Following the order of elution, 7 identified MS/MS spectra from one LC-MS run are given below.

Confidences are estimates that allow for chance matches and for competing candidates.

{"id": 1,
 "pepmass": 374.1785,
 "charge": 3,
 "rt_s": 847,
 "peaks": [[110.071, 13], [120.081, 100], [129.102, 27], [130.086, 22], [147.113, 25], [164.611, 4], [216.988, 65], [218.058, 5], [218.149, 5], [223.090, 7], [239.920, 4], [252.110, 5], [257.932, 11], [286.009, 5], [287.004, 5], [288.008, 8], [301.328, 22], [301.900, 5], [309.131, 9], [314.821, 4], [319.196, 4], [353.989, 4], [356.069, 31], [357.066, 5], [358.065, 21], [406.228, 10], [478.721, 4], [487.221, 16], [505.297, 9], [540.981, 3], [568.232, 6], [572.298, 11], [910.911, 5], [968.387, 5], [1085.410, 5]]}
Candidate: FCNNHVSTAK (0.99)
Protein: Phospholipid-transporting ATPase IA (Atp8a1, P70704)
Protein's organism: Mus musculus
Identified fragments:
120.08,imm(F)
129.10,y1-H2O
147.11,y1
130.09,y1-NH3
110.07,imm(H)
406.23,y4
505.30,y5
223.09,a2
218.15,y2
252.11,internal NH
218.06,internal CN
319.20,y3

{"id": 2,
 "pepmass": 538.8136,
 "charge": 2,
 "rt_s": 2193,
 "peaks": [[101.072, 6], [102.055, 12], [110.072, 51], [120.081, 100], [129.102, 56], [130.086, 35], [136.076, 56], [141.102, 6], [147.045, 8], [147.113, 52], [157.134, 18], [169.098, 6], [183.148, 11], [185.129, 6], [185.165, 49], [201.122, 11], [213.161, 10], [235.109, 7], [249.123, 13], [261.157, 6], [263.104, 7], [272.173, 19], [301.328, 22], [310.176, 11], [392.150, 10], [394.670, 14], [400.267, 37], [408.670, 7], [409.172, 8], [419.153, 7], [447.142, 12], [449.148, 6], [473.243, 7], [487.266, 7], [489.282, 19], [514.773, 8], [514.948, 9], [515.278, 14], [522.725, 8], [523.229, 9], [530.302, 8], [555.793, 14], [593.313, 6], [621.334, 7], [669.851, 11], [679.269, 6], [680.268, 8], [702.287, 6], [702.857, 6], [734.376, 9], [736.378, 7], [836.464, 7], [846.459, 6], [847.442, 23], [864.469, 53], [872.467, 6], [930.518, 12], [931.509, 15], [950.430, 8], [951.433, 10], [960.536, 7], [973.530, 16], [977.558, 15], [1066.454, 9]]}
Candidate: VLGSRVFGNK (0.90)
Protein: Bifunctional coenzyme A synthase (Coasy, Q9DBL7)
Protein's organism: Mus musculus
Identified fragments:
120.08,imm(F)
129.10,y1-H2O
864.47,y8
147.11,y1
185.17,a2
130.09,y1-NH3
847.44,y8-NH3
489.28,y9++
977.56,y9
930.52,b9
213.16,b2
530.30,prec-NH3++
960.54,y9-NH3
846.46,y8-H2O
261.16,y2

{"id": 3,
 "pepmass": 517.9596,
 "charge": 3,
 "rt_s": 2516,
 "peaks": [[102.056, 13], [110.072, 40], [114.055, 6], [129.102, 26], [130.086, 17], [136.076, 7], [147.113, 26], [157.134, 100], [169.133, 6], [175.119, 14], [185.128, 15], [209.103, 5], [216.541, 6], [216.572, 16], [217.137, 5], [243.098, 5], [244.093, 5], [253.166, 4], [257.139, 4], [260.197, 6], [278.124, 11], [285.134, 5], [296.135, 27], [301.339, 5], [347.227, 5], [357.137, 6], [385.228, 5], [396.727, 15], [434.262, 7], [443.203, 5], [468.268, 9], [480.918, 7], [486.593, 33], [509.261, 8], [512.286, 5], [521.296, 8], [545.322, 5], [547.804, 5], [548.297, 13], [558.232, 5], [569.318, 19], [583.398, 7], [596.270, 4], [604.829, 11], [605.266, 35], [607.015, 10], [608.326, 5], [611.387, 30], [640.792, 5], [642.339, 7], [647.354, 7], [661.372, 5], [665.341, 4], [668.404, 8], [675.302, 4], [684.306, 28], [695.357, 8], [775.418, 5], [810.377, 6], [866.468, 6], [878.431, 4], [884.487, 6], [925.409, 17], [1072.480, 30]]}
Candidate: IRGIVEESVTGVHR (0.90)
Protein: S-adenosylhomocysteine hydrolase-like protein 1 (Ahcyl1, Q80SW1)
Protein's organism: Mus musculus
Identified fragments:
110.07,imm(H)
569.32,y5
175.12,y1
102.06,imm(E)
604.83,y11-NH3++
468.27,y4
668.40,b6
866.47,b8-H2O
884.49,b8
512.29,prec-NH3+++
253.17,b2-NH3
Likely also present: AISAHFDDSSSSSLK, charge 3, m/z 517.91; its peaks: y1 147.11, b2 185.13, y2 260.20, y3 347.23, y4 434.26, y5 521.30, y6 608.33, y7 695.36, y9 925.41, y10 1072.48

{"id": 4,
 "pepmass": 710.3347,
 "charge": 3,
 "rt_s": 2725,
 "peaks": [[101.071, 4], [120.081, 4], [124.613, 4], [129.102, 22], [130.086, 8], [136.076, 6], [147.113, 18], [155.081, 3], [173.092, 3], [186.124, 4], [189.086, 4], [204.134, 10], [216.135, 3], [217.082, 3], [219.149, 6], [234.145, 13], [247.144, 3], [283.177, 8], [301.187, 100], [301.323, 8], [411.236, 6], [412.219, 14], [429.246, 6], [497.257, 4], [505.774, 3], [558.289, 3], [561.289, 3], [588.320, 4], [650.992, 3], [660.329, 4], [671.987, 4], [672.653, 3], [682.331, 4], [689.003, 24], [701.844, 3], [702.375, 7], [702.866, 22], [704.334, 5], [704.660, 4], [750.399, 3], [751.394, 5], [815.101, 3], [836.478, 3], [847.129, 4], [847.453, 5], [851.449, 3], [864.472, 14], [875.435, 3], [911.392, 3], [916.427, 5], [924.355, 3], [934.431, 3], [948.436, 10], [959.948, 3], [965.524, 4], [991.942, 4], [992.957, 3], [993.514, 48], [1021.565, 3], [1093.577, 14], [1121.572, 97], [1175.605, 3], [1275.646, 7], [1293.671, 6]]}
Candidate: DTYEGSRDVLAARANM(ox)ESK (0.90)
Protein: Reticulon-4 (Rtn4, Q99P72)
Protein's organism: Mus musculus
Identified fragments:
689.00,prec-CH4SO+++
129.10,y1-H2O
147.11,y1
234.15,y2
948.44,b17++
130.09,y1-NH3
136.08,imm(Y)
704.33,prec-H2O+++
189.09,a2
704.66,prec-NH3+++
991.94,b18++
875.44,y16++
924.36,b8
216.14,y2-H2O
217.08,b2
173.09,y3-H2O++

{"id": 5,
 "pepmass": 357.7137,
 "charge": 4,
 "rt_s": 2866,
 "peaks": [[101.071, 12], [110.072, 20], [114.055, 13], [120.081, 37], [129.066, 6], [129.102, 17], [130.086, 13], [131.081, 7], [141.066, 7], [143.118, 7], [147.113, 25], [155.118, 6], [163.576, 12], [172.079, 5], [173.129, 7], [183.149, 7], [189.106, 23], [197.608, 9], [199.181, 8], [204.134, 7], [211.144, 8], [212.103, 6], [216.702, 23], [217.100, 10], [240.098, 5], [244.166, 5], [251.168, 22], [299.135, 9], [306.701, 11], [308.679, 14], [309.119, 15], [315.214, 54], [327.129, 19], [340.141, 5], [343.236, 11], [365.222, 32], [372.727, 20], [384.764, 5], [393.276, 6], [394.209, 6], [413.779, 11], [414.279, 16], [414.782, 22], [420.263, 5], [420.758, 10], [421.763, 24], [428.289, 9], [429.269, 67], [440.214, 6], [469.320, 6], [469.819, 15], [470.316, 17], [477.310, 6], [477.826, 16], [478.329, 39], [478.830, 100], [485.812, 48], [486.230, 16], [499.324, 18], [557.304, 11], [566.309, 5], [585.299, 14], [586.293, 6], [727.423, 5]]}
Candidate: EGASILLDGRRIK (0.90)
Protein: Methylmalonate-semialdehyde/malonate-semialdehyde dehydrogenase [acylating], mitochondrial (Aldh6a1, Q9EQ20)
Protein's organism: Mus musculus
Identified fragments:
429.27,y7++
315.21,y5++
485.81,y8++
147.11,y1
372.73,y6++
327.13,b4-H2O
129.10,y1-H2O
130.09,y1-NH3
306.70,y5-NH3++
420.76,y7-NH3++
440.21,b5-H2O
420.26,y7-H2O++
727.42,y6-NH3
240.10,b3-H2O

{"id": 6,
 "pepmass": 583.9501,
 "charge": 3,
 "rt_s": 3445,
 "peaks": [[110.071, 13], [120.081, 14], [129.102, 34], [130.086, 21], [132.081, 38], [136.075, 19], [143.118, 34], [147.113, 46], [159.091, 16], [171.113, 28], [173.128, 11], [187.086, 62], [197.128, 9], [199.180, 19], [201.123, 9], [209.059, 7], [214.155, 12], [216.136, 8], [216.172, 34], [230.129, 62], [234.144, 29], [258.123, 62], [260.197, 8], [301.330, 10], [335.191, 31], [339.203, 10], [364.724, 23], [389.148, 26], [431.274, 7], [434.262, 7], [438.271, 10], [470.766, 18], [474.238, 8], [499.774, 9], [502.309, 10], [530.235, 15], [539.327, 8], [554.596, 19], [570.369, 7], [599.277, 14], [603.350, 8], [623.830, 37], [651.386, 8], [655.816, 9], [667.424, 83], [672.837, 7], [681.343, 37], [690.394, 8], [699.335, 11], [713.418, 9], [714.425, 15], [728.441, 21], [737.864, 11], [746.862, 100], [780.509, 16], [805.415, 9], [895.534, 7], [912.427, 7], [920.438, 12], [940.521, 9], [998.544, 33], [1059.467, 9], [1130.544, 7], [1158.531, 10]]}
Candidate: AWMDGSHRDIFVTSK (0.99)
Protein: Prolow-density lipoprotein receptor-related protein 1 (Lrp1, Q91ZX7)
Protein's organism: Mus musculus
Identified fragments:
746.86,y13++
258.12,b2
230.13,a2
147.11,y1
681.34,y12++
623.83,y11++
129.10,y1-H2O
335.19,y3
234.14,y2
130.09,y1-NH3
159.09,imm(W)
120.08,imm(F)
110.07,imm(H)
737.86,y13-H2O++
216.14,y2-H2O
672.84,y12-NH3++
434.26,y4
Likely also present: QILSLNYDDSTAAGRK, charge 3, m/z 584.64; its peaks: y4 431.27, y5 502.31, y8 805.42, y9 920.44

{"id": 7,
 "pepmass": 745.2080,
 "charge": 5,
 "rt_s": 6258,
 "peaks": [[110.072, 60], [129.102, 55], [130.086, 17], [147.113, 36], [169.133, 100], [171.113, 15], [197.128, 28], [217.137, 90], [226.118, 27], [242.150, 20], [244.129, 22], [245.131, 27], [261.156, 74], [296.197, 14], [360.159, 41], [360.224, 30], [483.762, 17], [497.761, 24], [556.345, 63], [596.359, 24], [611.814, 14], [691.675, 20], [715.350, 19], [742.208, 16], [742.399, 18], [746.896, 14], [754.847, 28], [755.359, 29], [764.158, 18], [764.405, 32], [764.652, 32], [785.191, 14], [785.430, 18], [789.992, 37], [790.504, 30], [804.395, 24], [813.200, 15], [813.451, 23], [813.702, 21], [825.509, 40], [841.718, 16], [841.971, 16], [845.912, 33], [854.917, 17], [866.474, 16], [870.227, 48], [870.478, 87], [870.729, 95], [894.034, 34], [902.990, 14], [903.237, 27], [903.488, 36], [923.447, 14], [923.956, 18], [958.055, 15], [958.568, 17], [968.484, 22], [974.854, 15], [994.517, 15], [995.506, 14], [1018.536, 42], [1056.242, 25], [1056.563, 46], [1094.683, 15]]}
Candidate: LMDLLDRHVEDGNVTVQHAALSALRNLAIPVVNK (0.90)
Identified fragments:
169.13,internal PV-CO
217.14,a2
261.16,y2
556.35,y5
110.07,imm(H)
129.10,y1-H2O
1018.54,b28+++
360.16,b3
825.51,y16++
789.99,y15++
147.11,y1
894.03,y17++
845.91,b15-H2O++
360.22,y3
197.13,internal PV
245.13,b2
1056.24,b29+++
596.36,y17+++
497.76,b8++
804.40,b14++
968.48,b17++
244.13,y2-NH3
691.68,b18+++
715.35,b19+++
854.92,b15++
130.09,y1-NH3
958.06,y18++
994.52,b8
611.81,b10++
296.20,internal PVV

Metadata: Species of origin: Mus musculus. Cleaved with trypsin. Note that the data were acquired on Q Exactive HF with HCD fragmentation.